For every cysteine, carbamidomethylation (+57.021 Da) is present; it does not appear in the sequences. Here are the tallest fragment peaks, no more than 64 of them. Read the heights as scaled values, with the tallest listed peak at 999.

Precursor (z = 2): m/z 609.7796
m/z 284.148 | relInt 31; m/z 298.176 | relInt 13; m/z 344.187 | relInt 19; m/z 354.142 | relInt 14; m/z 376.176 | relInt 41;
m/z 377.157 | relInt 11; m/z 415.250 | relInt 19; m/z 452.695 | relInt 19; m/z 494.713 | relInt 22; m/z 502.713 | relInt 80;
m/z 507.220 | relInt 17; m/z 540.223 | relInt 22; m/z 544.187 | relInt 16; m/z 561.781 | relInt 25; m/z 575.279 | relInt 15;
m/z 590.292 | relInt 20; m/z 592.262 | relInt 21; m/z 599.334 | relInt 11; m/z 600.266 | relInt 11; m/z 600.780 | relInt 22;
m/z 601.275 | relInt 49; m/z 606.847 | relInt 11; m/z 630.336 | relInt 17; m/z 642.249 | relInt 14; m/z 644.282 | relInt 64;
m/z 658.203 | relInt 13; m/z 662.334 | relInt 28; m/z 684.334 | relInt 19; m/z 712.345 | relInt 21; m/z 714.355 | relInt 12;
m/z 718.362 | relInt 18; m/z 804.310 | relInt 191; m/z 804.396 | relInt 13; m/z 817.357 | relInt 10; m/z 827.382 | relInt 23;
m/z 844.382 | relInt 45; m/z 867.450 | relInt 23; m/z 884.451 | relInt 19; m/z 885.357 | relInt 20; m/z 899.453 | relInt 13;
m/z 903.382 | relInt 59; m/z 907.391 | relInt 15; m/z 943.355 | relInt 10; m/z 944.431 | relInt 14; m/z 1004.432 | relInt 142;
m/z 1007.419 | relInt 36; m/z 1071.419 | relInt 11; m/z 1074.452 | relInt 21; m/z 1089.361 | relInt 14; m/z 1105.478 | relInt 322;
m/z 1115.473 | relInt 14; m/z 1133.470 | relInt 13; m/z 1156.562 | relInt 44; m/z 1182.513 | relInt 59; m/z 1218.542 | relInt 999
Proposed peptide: ITTVCHMGGDK
Certainty: high
Theoretical neutral mass: 1217.5533 Da
Mass error: -7.1 ppm
Bond coverage: 7 of 10
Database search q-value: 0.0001
Protein match: Plasma membrane ATPase (PDIGIT_LOCUS4221, A0A9W4U9B9)
Precursor neutral mass: 1217.545 Da
Assignments: 1105.478 (y10); 804.310 (y7); 1004.432 (y9); 502.713 (y9²⁺); 644.282 (y6); 903.382 (y8); 601.275 (precursor-NH3²⁺); 376.176 (y4); 600.780 (precursor-H2O²⁺); 712.345 (b6); 885.357 (y8-H2O); 415.250 (b4); 507.220 (y5); 575.279 (b5); 298.176 (b3-H2O)

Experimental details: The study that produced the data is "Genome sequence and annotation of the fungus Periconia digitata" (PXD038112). Sampled organism(s): Periconia digitata. Recorded for this sample: strain: Y3 (CNCM I-4278); material: mycelium. Proteolysis was carried out with trypsin. Acquired on timsTOF Pro.